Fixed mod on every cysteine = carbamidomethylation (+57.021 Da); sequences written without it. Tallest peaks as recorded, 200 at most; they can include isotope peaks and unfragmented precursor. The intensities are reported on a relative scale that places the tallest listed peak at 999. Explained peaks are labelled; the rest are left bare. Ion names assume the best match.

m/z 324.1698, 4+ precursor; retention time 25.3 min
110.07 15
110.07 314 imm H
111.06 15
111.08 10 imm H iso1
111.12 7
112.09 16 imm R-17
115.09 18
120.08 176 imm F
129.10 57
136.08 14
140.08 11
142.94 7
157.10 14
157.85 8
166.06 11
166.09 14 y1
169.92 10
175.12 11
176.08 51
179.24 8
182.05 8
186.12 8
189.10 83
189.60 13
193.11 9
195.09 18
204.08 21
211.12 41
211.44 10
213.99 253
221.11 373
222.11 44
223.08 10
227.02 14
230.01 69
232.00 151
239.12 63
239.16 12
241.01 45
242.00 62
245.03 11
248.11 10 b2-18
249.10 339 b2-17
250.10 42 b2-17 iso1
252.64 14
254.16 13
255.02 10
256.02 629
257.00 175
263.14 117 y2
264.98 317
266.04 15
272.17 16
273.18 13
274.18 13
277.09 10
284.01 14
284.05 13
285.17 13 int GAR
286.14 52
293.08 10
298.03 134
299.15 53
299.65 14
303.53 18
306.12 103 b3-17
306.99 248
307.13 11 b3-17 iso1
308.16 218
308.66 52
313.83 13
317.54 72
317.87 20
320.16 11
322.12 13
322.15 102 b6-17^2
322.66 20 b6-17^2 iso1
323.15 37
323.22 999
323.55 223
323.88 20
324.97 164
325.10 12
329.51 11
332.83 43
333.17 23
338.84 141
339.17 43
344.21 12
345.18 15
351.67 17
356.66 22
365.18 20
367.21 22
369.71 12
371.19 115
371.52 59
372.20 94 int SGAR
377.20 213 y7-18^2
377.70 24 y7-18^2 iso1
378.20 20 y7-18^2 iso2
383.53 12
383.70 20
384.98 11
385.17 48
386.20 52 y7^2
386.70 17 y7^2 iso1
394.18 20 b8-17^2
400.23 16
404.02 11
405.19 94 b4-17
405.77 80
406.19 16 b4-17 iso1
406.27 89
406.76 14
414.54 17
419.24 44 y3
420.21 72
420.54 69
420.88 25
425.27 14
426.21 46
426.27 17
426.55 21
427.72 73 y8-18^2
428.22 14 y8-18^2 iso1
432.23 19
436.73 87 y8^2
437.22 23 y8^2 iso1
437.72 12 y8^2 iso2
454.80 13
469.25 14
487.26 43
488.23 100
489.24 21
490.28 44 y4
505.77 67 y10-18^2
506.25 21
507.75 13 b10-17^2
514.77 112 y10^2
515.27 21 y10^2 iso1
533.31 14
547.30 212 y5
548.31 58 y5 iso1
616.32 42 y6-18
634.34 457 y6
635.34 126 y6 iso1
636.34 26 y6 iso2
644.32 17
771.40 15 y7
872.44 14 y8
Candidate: QHGVTHSGARPF
Match confidence: very high
Modifications: none; Elemental formula: C56H84N20O16; Theoretical neutral mass: 1292.6374 Da; Explained intensity: 33%; Cleavages seen: 9 of 11; Protein match: Zinc finger protein 579 (ZNF579, Q8NAF0); Protein positions: 401-412; Protein's organism: Homo sapiens

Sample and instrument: The sample under study is from Homo sapiens. Fragmentation | HCD.